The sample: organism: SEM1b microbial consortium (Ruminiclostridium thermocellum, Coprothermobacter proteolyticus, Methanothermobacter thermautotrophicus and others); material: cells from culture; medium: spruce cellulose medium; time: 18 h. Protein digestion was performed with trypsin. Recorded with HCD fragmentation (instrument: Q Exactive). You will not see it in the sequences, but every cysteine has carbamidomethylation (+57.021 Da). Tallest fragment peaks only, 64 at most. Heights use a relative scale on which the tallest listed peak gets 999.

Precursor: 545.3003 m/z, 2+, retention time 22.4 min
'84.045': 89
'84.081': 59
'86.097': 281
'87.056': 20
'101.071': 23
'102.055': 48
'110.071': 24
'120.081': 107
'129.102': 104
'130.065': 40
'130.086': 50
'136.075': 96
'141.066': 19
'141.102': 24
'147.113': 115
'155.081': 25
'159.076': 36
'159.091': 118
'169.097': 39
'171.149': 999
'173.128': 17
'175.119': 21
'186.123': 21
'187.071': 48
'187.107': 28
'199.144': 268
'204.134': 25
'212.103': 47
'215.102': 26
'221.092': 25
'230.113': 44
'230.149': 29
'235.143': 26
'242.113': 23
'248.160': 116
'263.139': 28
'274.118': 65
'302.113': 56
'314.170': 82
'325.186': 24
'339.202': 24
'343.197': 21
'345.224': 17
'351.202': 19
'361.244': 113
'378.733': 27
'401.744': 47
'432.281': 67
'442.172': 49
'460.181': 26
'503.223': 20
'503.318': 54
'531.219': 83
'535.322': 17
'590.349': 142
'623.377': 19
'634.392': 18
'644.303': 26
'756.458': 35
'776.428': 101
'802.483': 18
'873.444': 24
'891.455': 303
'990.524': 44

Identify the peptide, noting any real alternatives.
{"ADTPAVAIFGK": "very high"}

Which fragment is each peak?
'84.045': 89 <?>
'84.081': 59 <Imm-K-NH3>
'86.097': 281 <Imm-L/I>
'87.056': 20 <?>
'101.071': 23 <?>
'102.055': 48 <?>
'110.071': 24 <?>
'120.081': 107 <Imm-F>
'129.102': 104 <y1-H2O>
'130.065': 40 <?>
'130.086': 50 <y1-NH3>
'136.075': 96 <?>
'141.066': 19 <?>
'141.102': 24 <?>
'147.113': 115 <y1>
'155.081': 25 <?>
'159.076': 36 <a2>
'159.091': 118 <?>
'169.097': 39 <?>
'171.149': 999 <?>
'173.128': 17 <?>
'175.119': 21 <?>
'186.123': 21 <y2-H2O>
'187.071': 48 <b2>
'187.107': 28 <y2-NH3>
'199.144': 268 <?>
'204.134': 25 <y2>
'212.103': 47 <?>
'215.102': 26 <?>
'221.092': 25 <?>
'230.113': 44 <?>
'230.149': 29 <?>
'235.143': 26 <?>
'242.113': 23 <?>
'248.160': 116 <?>
'263.139': 28 <?>
'274.118': 65 <?>
'302.113': 56 <?>
'314.170': 82 <?>
'325.186': 24 <?>
'339.202': 24 <?>
'343.197': 21 <?>
'345.224': 17 <?>
'351.202': 19 <y3>
'361.244': 113 <?>
'378.733': 27 <?>
'401.744': 47 <y8++>
'432.281': 67 <?>
'442.172': 49 <?>
'460.181': 26 <?>
'503.223': 20 <?>
'503.318': 54 <?>
'531.219': 83 <?>
'535.322': 17 <y5>
'590.349': 142 <?>
'623.377': 19 <?>
'634.392': 18 <y6>
'644.303': 26 <?>
'756.458': 35 <?>
'776.428': 101 <?>
'802.483': 18 <y8>
'873.444': 24 <?>
'891.455': 303 <?>
'990.524': 44 <?>

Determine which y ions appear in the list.
y1, y2, y3, y5, y6 and y8.

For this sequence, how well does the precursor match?
By calculation the m/z is 545.3006, which means an error of -0.5 ppm.

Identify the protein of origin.
Citramalate synthase (Cthe_2519, A3DIE2, Acetivibrio thermocellus), residues 108 to 118.

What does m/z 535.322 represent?
The peak at m/z 535.322 is the ion y5, which here means the last 5 residues (AIFGK), charge 1+.